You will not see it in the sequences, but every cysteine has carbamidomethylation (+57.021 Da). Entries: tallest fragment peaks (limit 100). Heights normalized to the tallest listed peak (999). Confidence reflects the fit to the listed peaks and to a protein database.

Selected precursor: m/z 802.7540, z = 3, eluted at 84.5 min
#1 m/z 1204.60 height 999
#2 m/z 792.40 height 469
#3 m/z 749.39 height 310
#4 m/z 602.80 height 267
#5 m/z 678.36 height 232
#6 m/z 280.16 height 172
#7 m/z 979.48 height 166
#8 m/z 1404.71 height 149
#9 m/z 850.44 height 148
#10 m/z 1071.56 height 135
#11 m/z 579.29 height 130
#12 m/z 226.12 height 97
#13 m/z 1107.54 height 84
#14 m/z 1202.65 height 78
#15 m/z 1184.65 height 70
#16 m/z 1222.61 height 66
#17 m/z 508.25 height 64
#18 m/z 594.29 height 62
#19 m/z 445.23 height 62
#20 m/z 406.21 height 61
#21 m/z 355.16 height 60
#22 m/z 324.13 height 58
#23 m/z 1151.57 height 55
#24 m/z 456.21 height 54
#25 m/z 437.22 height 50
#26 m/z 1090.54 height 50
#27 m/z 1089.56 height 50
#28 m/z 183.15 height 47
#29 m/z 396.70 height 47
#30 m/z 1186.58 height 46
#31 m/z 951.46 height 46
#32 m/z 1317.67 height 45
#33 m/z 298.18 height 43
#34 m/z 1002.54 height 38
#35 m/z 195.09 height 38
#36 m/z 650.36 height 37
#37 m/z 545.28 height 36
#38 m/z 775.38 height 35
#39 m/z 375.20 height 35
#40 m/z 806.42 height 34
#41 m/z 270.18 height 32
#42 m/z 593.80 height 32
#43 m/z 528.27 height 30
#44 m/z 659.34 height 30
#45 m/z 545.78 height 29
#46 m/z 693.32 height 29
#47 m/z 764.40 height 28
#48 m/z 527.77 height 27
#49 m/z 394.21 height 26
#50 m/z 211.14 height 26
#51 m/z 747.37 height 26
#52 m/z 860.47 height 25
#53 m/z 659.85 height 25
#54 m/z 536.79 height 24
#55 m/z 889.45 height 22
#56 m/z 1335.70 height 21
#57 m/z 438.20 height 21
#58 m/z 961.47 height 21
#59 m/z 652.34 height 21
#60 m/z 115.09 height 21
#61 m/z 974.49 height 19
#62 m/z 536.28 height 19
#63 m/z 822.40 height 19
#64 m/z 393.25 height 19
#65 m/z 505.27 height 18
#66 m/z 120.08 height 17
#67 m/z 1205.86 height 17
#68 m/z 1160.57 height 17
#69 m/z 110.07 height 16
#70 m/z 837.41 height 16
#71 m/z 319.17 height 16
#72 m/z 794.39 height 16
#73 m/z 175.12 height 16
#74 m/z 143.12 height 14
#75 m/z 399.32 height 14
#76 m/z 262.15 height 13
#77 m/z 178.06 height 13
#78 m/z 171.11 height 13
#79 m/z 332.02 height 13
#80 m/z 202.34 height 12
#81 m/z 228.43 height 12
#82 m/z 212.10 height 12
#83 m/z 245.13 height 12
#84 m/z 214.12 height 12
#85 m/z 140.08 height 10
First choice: GHEIAAVNPLSLPQETPFVSGSR
Assignment confidence: 99%
Mods: none | Elemental formula: C106H168N30O34 | Theoretical neutral mass: 2405.2339 Da | Explained intensity: 86% | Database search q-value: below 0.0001 | Organism: Toxoplasma gondii | Observed mass: 2405.240 Da | Residues whose order the peaks leave open: G1-H2
Annotated peaks: H immonium (110.07); F immonium (120.08); int. AV-CO (143.12); int. AV (171.11); y1 (175.12); int. PL-CO (183.15); b2 (195.09); int. PL (211.14); int. NP (212.10); int. VN (214.12); int. PQ (226.12); y2-NH3 (245.13); y2 (262.15); int. PLS-H2O (280.16); int. PLS (298.18); y3 (319.17); b3 (324.13); int. PQE (355.16); y7(2+) (375.20); b8(2+) (396.70); y4 (406.21); b4 (437.22); b9(2+) (445.23); int. PQET (456.21); y5 (505.27); b5 (508.25); b11-H2O(2+) (536.28); b11-H2O(2+) M+1 (536.79); b11(2+) (545.28); b6 (579.29); y11-H2O(2+) (593.80); y11-NH3(2+) (594.29); y11(2+) (602.80); b13(2+) (650.36); y6 (652.34); y12(2+) (659.34); b7 (678.36); y7 (749.39); b8-NH3 (775.38); b8 (792.40); y8 (850.44); b9 (889.45); y9-H2O (961.47); y9 (979.48); b10 (1002.54); b11-H2O (1071.56); b11 (1089.56); y10 (1107.54); b12-H2O (1184.65); y11-H2O (1186.58); b12 (1202.65); y11 (1204.60); y12 (1317.67); y13 (1404.71)

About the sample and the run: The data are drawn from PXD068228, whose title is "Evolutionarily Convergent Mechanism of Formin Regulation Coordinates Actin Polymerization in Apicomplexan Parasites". The origin of the sample is Toxoplasma gondii ME49. Conditions of this sample: strain: ME49; extract: in-gel tryptic digest. For digestion, trypsin was used. MS instrument: Orbitrap Eclipse.